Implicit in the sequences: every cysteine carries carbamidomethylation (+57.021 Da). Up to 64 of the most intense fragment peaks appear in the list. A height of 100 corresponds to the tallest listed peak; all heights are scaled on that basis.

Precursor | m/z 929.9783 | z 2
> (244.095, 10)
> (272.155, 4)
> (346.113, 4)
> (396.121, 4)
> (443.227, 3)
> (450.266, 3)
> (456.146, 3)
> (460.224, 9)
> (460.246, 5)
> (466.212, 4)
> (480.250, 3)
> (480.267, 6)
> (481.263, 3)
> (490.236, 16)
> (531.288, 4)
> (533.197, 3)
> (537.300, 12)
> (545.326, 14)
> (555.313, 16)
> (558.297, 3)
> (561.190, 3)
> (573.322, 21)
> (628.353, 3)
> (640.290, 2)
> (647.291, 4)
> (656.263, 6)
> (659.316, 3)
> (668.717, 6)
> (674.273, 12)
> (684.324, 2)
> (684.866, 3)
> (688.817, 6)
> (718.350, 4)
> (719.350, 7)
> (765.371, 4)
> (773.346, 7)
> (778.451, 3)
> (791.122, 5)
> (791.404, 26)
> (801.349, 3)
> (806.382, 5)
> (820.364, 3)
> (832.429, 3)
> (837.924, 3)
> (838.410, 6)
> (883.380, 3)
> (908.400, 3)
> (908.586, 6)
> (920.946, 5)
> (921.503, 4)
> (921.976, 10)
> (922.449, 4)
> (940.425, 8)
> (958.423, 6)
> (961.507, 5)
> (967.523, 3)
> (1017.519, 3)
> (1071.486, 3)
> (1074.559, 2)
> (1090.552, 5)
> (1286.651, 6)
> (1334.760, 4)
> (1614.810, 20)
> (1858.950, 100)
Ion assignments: y3+ +WER at 490.24; y5+ +DL at 718.35; y8+ +SVL at 1017.52; y9+ +G at 1074.56; y11+ +PD at 1286.65; y15++ at 837.92; b3+ +LAS at 272.16; b5+ +ST at 460.25; b6+ +L at 573.32; b6-H2O+ at 555.31; a6+ at 545.33; prec+ at 1858.95
Match: LASSTLPDGSVLDLWER
Confidence: very high
PTMs: none
Formula: C82H131N21O28
Error: -2.8 ppm
Matched intensity: 41%
Cleavages seen: 8 of 16
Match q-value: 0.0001
Measured neutral mass: 1857.942 Da
Residues whose order the peaks leave open: L1-A2, S4-T5, P7-D8, S10-L12, D13-L14, W15-R17

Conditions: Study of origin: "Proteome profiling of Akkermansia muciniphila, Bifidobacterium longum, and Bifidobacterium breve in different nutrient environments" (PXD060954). The material is from Akkermansia muciniphila ATCC BAA-835. Sample conditions: strain: ATCC BAA-835; treatment: monoculture; medium: BHI base medium; material: cell pellet; time: 24 h. Digested with trypsin. Source instrument: timsTOF Pro.